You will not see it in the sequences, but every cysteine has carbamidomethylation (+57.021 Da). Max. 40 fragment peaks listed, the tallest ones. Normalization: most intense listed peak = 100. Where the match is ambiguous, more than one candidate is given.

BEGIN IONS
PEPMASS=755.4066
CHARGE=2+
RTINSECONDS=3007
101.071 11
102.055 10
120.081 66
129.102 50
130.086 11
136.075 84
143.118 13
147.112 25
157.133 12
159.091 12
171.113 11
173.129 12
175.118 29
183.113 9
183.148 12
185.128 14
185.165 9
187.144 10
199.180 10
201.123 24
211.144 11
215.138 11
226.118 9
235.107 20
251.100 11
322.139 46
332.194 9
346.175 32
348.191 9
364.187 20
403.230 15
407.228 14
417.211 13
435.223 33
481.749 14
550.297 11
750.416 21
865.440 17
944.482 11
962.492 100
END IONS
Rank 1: LSYALPN(+0.98)SLFAGQK
Estimated confidence: 0.99
Alternative assignments: n/a
Calculated mass: 1508.7875 Da
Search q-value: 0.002
Annotation: 101.071 -> Q immonium, 120.081 -> F immonium, 129.102 -> y1-H2O, 130.086 -> y1-NH3, 136.075 -> Y immonium, 147.112 -> y1, 157.133 -> int(AL-CO), 173.129 -> a2, 183.113 -> b2-H2O, 183.148 -> int(LP-CO), 185.128 -> int(AL), 201.123 -> b2, 211.144 -> int(LP), 235.107 -> int(YA), 251.100 -> int(SY), 322.139 -> int(SYA), 332.194 -> y3, 346.175 -> b3-H2O, 348.191 -> int(YAL), 364.187 -> b3, 403.230 -> y4, 407.228 -> a4, 417.211 -> b4-H2O, 435.223 -> b4, 481.749 -> y9++, 550.297 -> y5, 750.416 -> y7, 865.440 -> y8, 944.482 -> y9-H2O, 962.492 -> y9

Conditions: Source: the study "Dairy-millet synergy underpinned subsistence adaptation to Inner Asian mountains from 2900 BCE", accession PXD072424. Sample conditions: organism: Homo sapiens; material: dental calculus; extract: EDTA demineralization, FASP tryptic digest. Proteins were cut into peptides with trypsin. Acquisition instrument: Q Exactive HF.